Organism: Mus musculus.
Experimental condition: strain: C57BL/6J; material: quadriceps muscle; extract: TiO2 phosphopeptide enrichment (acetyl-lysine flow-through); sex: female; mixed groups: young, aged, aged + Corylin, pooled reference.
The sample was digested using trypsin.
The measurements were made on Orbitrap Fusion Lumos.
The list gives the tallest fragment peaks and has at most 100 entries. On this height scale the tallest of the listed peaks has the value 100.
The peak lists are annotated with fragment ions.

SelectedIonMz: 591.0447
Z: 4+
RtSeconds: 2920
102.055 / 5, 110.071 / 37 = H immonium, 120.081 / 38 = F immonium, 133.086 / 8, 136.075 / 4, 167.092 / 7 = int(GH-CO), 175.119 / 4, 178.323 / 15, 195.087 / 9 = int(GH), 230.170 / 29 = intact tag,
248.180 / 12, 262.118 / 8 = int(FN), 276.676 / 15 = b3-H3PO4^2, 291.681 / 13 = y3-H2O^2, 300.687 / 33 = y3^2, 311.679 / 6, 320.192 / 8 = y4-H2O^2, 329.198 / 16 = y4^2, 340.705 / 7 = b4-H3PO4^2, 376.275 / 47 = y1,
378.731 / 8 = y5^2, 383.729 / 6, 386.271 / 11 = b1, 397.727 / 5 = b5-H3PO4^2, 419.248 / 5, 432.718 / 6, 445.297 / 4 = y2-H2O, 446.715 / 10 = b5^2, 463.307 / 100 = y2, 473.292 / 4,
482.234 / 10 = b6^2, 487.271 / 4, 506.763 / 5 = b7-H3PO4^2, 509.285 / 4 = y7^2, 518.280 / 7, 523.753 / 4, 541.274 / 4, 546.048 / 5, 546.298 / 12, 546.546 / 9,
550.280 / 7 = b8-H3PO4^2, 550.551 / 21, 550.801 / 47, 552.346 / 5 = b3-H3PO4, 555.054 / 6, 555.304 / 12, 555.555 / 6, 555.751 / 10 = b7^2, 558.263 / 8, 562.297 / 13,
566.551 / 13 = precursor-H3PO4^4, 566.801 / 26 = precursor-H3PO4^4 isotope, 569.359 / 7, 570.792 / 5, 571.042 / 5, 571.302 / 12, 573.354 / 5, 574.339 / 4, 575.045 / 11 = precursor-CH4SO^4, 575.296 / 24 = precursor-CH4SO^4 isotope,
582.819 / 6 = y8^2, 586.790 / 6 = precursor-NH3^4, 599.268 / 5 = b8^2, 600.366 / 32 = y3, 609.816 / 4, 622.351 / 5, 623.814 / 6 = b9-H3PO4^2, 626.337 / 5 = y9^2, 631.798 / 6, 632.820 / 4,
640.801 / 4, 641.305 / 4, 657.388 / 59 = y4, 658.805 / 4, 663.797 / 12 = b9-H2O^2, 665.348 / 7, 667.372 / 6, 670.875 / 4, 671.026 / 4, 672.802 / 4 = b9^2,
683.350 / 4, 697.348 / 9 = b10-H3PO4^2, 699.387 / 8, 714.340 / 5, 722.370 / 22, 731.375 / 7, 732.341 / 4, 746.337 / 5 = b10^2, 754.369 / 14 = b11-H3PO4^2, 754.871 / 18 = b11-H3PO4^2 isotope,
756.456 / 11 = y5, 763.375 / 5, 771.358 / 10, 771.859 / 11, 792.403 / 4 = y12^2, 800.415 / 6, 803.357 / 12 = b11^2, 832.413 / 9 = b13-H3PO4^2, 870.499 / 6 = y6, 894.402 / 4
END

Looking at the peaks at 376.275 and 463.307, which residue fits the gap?
They sit 87.032 apart, and that matches serine (S) (residue mass 87.032).

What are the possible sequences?
(+229.16)-RPS(+79.97)QNAM(+15.99)SFFNVGHSK(+229.16) (confident)

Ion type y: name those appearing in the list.
y1, y2, y3, y4, y5, y6, y7, y8, y9 and y12.

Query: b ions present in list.
b1, b5, b6, b7, b8, b9, b10 and b11.

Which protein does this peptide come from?
Oxysterol-binding protein-related protein 11 (Osbpl11, Q8CI95), residues 192 to 207.

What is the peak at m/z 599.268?
That peak, m/z 599.268, is b8^2: the first 8 residues (RPSQNAMS), charge 2+.